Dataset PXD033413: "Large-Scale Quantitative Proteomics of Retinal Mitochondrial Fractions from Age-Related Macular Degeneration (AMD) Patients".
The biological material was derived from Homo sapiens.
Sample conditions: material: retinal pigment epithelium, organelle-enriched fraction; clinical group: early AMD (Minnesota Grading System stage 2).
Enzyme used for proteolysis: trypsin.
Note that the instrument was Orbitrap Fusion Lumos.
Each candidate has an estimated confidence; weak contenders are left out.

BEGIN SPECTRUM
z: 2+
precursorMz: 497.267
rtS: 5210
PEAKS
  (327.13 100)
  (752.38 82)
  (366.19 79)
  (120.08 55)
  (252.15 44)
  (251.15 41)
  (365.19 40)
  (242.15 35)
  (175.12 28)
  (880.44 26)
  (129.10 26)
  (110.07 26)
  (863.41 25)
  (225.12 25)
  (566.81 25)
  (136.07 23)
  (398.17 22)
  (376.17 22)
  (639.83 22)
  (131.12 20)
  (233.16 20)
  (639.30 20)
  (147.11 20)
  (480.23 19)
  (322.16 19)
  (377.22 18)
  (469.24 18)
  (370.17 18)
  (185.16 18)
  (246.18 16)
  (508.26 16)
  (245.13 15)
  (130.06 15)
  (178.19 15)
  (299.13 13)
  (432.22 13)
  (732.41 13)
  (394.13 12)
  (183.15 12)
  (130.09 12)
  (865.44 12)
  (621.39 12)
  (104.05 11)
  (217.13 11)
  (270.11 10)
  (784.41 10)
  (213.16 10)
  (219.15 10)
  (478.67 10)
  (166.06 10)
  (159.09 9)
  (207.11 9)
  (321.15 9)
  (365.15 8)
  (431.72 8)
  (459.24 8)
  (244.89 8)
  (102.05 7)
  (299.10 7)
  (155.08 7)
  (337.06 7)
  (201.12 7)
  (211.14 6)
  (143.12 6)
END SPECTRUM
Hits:
1. IQLMMMVK: confident
Chemical formula: C43H80N10O10S3
Bonds covered: 7 of 7
From protein: SAM and SH3 domain-containing protein 1 (SASH1, O94885)
Residues: 190-197
Measured neutral mass: 992.519 Da
Peak labels: imm M = 104.05, y1-H2O = 129.10, y1-NH3 = 130.09, y1 = 147.11, b2-NH3 = 225.12, b2 = 242.15, y2 = 246.18, int LMM = 376.17, y3 = 377.22, int MMM = 394.13, y4 = 508.26, y5 = 639.30, y6 = 752.38, y7-NH3 = 863.41, y7 = 880.44